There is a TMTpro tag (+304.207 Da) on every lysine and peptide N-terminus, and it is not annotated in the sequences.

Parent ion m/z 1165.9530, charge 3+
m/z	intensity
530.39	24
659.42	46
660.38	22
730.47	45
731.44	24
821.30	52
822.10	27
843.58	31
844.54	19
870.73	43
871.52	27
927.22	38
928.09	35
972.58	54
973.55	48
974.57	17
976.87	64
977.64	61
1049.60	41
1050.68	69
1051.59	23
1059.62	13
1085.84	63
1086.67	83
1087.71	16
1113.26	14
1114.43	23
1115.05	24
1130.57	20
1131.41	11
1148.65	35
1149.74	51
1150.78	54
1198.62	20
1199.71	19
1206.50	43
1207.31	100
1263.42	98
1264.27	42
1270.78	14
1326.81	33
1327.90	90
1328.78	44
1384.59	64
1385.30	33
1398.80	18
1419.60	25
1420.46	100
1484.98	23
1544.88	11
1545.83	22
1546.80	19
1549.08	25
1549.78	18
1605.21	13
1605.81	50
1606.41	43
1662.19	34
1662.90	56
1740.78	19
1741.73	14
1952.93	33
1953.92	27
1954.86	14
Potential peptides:
1. MQEQEVGDGTNFVLVFAGALLELAEELLR	highly likely, 90%
PTMs: only the fixed ones | Formula: C150[13C]7H252N36[15N]2O49S | Cleavages seen: 13 of 28 | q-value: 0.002 | Protein match: T-complex protein 1 subunit theta (CCT8, P50990) | Protein's organism: Homo sapiens
Explained peaks: y4+ at 530.39 | y5+ at 659.42 | y6+ at 730.47 | y7+ at 843.58 | y8+ at 972.58 | y10+ at 1198.62 | y12+ at 1326.81 | y14+ at 1544.88 | b6+ at 1049.60 | b14++ at 927.22 | b15++ at 976.87 | b17++ at 1085.84 | b18++ at 1114.43 | b19++ at 1149.74 | b20++ at 1206.50 | b24++ at 1419.60 | b27++ at 1605.21 | y5+ iso1 at 660.38 | y6+ iso1 at 731.44 | y7+ iso1 at 844.54 | y10+ iso1 at 1199.71

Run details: Organism: Homo sapiens. Sample conditions: strain: HEK293T; material: cultured cells; extract: AHA-labelled newly synthesized proteins, streptavidin enrichment. Proteins were proteolysed with trypsin. Spectra from Orbitrap Fusion Lumos, fragmentation method CID. MS2 resolution: low (0.5 m/z tolerance).